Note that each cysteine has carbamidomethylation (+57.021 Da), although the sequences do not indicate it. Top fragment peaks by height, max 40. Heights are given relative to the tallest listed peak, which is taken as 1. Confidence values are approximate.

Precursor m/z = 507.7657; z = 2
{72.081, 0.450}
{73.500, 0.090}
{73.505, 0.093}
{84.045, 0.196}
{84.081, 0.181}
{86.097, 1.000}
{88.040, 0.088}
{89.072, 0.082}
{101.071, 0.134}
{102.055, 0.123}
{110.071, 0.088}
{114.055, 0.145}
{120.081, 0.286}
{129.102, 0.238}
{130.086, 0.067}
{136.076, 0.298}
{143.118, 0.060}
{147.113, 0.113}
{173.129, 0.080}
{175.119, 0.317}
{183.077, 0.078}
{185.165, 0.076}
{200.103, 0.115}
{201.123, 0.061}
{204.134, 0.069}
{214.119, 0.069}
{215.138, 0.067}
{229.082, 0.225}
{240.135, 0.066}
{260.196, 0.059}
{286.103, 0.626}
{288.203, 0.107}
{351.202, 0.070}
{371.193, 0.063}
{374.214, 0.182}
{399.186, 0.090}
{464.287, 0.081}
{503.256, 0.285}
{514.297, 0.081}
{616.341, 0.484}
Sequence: [+42.0106]-ADGLIEAQR, 0.99
Theoretical neutral mass: 1013.5142 Da
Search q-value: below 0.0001
From protein: tRNA (adenine(58)-N(1))-methyltransferase non-catalytic subunit TRM6 (NEMVEDRAFT_v1g119805, A7SIP3)
Residues: 2-10
Species: Nematostella vectensis
Peak labels:
{72.081, 0.450} unknown
{73.500, 0.090} unknown
{73.505, 0.093} unknown
{84.045, 0.196} immonium E-H2O
{84.081, 0.181} unknown
{86.097, 1.000} immonium L/I
{88.040, 0.088} immonium D
{89.072, 0.082} unknown
{101.071, 0.134} immonium Q
{102.055, 0.123} immonium E
{110.071, 0.088} unknown
{114.055, 0.145} b1+
{120.081, 0.286} unknown
{129.102, 0.238} unknown
{130.086, 0.067} unknown
{136.076, 0.298} unknown
{143.118, 0.060} unknown
{147.113, 0.113} unknown
{173.129, 0.080} unknown
{175.119, 0.317} y1+
{183.077, 0.078} unknown
{185.165, 0.076} unknown
{200.103, 0.115} AQ internal
{201.123, 0.061} unknown
{204.134, 0.069} unknown
{214.119, 0.069} unknown
{215.138, 0.067} unknown
{229.082, 0.225} b2+
{240.135, 0.066} unknown
{260.196, 0.059} unknown
{286.103, 0.626} b3+
{288.203, 0.107} unknown
{351.202, 0.070} unknown
{371.193, 0.063} a4+
{374.214, 0.182} y3+
{399.186, 0.090} b4+
{464.287, 0.081} unknown
{503.256, 0.285} y4+
{514.297, 0.081} unknown
{616.341, 0.484} y5+

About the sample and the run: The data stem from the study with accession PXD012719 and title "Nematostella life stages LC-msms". The sample was prepared from Nematostella vectensis. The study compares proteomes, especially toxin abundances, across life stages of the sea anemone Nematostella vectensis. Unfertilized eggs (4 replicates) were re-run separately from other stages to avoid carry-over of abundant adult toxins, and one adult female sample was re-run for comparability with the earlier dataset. Digestion: trypsin. The instrument was Q Exactive, and the fragmentation method was HCD.